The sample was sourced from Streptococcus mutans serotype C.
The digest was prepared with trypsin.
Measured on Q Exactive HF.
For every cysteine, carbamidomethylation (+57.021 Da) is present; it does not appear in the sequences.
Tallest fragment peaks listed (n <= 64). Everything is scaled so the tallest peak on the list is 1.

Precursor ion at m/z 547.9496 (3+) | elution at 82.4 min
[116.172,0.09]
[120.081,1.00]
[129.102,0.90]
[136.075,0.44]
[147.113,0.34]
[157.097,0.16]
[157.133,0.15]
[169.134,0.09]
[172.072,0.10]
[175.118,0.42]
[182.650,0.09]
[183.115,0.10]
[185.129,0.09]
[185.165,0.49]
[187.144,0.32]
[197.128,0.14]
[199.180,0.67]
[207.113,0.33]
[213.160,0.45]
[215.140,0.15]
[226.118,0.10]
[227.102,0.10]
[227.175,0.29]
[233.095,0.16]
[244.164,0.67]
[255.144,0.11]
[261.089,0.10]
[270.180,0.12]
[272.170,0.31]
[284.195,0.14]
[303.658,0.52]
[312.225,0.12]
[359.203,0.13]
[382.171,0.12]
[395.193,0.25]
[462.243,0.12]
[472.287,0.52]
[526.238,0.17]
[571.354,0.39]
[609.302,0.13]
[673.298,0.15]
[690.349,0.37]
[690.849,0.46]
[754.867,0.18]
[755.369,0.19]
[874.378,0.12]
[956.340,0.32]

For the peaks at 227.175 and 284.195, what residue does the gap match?
For a gap of 57.020, the match is glycine (G), with residue mass 57.021.

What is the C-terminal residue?
K = lysine.

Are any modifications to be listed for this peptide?
Yes, the peptide bears oxidation on M13.

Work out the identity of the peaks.
147.11 [y1] | 395.19 [y3] | 526.24 [y4] | 673.30 [y5] | 874.38 [y7] | 227.18 [b2] | 284.20 [b3] | 129.10 [y1-H2O] | 609.30 [y5-CH4SO] | 199.18 [a2] | 270.18 [internal LGV] | 120.08 [imm(F)]

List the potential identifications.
{"ILGVLNGTSNFMM[Oxidation]TK": 0.95}

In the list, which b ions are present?
b2 and b3.